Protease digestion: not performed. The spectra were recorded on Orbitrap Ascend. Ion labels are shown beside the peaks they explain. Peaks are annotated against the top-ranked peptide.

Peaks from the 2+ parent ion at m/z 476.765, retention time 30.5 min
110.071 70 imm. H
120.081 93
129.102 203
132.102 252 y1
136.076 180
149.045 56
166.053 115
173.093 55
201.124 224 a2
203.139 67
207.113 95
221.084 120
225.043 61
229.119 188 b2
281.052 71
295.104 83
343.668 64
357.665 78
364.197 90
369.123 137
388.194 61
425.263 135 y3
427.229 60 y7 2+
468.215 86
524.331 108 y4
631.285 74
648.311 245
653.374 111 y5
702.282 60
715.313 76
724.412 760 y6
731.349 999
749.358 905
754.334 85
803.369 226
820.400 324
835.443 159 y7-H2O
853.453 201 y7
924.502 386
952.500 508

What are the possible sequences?
VEAEVHRL
Chance of being right: 99%
Competing matches: none

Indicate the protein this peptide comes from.
5'-AMP-activated protein kinase subunit gamma-1 (PRKAG1, P54619), residues 293 to 300.

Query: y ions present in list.
y1, y3, y4, y5, y6 and y7.

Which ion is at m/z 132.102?
Assignment for m/z 132.102: y1, i.e. the last residue (L), charge 1+.